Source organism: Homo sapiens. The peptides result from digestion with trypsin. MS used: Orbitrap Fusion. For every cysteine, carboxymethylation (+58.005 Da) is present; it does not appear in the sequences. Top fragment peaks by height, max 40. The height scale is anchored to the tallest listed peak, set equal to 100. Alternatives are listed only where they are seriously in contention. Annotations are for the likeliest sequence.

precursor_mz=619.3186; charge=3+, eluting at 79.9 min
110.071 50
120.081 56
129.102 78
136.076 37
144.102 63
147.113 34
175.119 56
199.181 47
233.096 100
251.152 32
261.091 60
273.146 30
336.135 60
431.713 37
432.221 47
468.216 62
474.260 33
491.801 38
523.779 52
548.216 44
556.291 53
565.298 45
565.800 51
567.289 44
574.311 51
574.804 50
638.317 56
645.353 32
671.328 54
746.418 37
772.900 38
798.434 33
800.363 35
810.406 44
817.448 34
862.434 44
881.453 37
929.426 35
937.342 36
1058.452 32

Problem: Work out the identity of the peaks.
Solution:
* 147.113 = y1+
* 468.216 = y4+
* 567.289 = y5+
* 638.317 = y6+
* 810.406 = y8+
* 881.453 = y9+
* 798.434 = y15++
* 261.091 = b2+
* 862.434 = b7+
* 431.713 = b7++
* 523.779 = b9++
* 574.311 = b10++
* 129.102 = y1-H2O+
* 817.448 = y9-CH4SO+
* 432.221 = y9-H2O++
* 565.298 = b10-H2O++
* 772.900 = b15-H2O++
* 233.096 = a2+
* 251.152 = int IH
* 110.071 = Imm-H
* 565.800 = b10-H2O++ M+1

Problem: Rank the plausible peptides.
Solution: CVIHIHTLATAAVSSM(ox)K
Probability: 99%

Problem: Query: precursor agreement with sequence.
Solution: Theoretical m/z 619.3183; mass error +0.4 ppm.

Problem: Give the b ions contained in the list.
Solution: b2, b7, b9 and b10.